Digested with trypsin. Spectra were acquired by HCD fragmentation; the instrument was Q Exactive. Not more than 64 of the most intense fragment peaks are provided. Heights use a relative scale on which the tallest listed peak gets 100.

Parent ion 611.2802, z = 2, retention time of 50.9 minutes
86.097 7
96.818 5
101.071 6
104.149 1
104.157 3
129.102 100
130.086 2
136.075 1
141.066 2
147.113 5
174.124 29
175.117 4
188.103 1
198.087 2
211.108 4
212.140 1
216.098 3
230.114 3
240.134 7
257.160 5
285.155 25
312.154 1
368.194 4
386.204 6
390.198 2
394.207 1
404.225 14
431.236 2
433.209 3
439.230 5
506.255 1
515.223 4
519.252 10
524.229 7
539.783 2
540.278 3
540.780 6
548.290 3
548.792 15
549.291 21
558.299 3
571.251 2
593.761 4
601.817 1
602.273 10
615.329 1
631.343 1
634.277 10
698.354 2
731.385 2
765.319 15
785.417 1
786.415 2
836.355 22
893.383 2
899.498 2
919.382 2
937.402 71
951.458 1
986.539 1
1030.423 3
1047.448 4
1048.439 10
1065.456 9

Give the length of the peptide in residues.
Peptide length = 11 residues.

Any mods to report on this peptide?
Yes, the following: carbamidomethylation on the N-terminus.

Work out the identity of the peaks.
* 175.12 = y1 +R
* 404.23 = y4 +GAT
* 519.25 = y5 +D
* 634.28 = y6 +D
* 765.32 = y7 +M
* 836.36 = y8 +A
* 937.40 = y9 +T
* 1065.46 = y10 +Q
* 285.16 = b2 +[Carbamidomethyl]-VQ
* 386.20 = b3 +T
* 1047.45 = b10
* 919.38 = y9-H2O
* 1048.44 = y10-NH3
* 524.23 = y10-H2O^2
* 368.19 = b3-H2O
* 439.23 = b4-H2O
* 571.25 = b5-NH3
* 1030.42 = b10-NH3
* 129.10 = a1
* 257.16 = a2
* 602.27 = precursor-H2O^2
* 230.11 = internal QT
* 101.07 = immonium Q

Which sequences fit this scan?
{"[Carbamidomethyl]-VQTAMDDGATR": "fairly high, 85%"}

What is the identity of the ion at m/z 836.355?
The identity of the m/z 836.355 peak is y8: the last 8 residues (AMDDGATR), charge 1+.

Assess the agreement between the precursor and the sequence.
With a calculated m/z of 611.2801, the error comes to +0.2 ppm.